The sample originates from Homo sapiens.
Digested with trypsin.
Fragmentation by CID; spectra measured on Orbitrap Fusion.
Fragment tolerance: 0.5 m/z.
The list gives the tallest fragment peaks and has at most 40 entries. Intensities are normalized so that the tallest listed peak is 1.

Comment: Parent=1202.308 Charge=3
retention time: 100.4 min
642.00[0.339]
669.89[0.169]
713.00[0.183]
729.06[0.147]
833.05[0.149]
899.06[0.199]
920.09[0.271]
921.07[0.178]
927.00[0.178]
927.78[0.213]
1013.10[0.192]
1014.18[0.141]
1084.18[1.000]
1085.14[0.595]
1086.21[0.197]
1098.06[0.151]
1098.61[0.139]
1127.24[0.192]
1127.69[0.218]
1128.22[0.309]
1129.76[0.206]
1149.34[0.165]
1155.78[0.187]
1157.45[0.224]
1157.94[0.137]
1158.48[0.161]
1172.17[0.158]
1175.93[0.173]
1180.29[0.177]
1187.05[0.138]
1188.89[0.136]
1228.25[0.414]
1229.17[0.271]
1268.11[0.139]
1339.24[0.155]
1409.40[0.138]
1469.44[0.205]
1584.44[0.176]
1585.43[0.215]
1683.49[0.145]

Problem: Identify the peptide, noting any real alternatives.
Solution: (tmt)-LIADAWNAIPDNLDAVVDLQGGGHSYFFK(tmt), 90%

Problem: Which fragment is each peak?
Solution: 642.00 b4 | 713.00 b5 | 833.05 y4 | 899.06 b6 | 920.09 y5 | 921.07 y5 13C | 927.00 y15²⁺ | 1013.10 b7 | 1014.18 b7 13C | 1084.18 b8 | 1085.14 b8 13C | 1098.61 y18²⁺ | 1155.78 y19²⁺ | 1188.89 b20²⁺ | 1228.25 y9 | 1229.17 y9 13C | 1339.24 y10-NH3 | 1409.40 b11 | 1469.44 y11 | 1584.44 y12 | 1585.43 y12 13C | 1683.49 y13